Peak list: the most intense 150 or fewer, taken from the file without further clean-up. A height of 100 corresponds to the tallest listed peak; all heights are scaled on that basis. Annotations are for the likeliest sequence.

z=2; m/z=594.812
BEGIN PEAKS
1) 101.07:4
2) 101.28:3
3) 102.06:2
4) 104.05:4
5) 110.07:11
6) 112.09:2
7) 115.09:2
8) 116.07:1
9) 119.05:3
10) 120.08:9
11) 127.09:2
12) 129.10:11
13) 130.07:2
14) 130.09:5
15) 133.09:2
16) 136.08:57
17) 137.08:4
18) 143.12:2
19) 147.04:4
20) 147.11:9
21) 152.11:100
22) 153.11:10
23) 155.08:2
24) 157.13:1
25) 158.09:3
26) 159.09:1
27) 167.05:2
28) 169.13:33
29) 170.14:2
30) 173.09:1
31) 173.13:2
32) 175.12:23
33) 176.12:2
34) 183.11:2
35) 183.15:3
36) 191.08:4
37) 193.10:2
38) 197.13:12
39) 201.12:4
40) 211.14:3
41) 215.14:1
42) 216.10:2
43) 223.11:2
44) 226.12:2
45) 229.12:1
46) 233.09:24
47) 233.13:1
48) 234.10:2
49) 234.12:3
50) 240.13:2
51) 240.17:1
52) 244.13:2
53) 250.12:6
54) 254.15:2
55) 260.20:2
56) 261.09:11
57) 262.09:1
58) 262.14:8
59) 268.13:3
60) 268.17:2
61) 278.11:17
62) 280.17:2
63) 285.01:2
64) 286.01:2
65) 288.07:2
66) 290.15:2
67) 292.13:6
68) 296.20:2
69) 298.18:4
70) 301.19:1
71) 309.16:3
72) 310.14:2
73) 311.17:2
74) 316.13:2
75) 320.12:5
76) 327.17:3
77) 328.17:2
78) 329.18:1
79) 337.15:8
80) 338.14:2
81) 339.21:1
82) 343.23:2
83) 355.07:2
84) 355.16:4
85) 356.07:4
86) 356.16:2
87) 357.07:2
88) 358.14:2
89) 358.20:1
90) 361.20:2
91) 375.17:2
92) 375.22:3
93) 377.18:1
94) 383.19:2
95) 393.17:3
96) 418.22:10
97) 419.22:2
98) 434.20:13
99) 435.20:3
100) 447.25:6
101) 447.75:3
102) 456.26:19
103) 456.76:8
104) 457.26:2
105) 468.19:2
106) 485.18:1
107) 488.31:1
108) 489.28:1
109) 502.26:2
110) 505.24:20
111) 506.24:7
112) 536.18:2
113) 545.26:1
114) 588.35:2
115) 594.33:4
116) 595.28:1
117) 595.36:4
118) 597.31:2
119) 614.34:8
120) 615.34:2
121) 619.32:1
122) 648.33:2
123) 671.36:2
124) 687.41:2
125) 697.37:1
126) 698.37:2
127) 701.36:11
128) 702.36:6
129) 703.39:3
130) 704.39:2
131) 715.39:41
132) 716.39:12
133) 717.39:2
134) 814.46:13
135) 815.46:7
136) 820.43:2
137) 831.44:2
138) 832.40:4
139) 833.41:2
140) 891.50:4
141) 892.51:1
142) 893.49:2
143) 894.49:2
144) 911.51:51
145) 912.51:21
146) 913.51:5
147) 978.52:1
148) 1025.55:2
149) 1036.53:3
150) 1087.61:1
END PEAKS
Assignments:
  175.12 y1
  361.20 y2
  418.22 y3
  614.34 y4
  715.39 y5
  358.20 y5++
  814.46 y6
  911.51 y7
  456.26 y7++
  1025.55 y8
  278.11 b2
  375.17 b3
  158.09 y1-NH3
  597.31 y4-NH3
  698.37 y5-NH3
  893.49 y7-H2O
  894.49 y7-NH3
  447.25 y7-H2O++
  261.09 b2-NH3
  358.14 b3-NH3
  250.12 a2
  280.17 internal PVT-H2O
  298.18 internal PVT
  311.17 internal NPV
  112.09 imm. R-NH3
  136.08 imm. Y
  159.09 imm. W
  137.08 imm. Y isotope
  176.12 y1 isotope
  262.09 b2-NH3 isotope
  419.22 y3 isotope
  447.75 y7-H2O++ isotope
  456.76 y7++ isotope
  457.26 y7++ 2nd isotope
  615.34 y4 isotope
  716.39 y5 isotope
  717.39 y5 2nd isotope
  815.46 y6 isotope
  912.51 y7 isotope
  913.51 y7 2nd isotope
Assignment: YNPVTK[Crotonyl]GWR 0.99
PTMs: crotonylation on K6
Explained intensity: 42%
Bonds covered: 8 of 8
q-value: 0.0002
Protein: Glucans biosynthesis protein G (mdoG, P67556)
Species: Escherichia coli
Order not shown by the fragments: none

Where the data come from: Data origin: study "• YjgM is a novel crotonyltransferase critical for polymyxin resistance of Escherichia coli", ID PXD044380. Organism(s): Escherichia coli. Conditions of this sample: material: whole-cell protein; genotype: wild type; extract: crotonyl-lysine peptide enrichment. The enzyme used for digestion was trypsin. For these measurements the instrument was Q Exactive and fragmentation was done by HCD.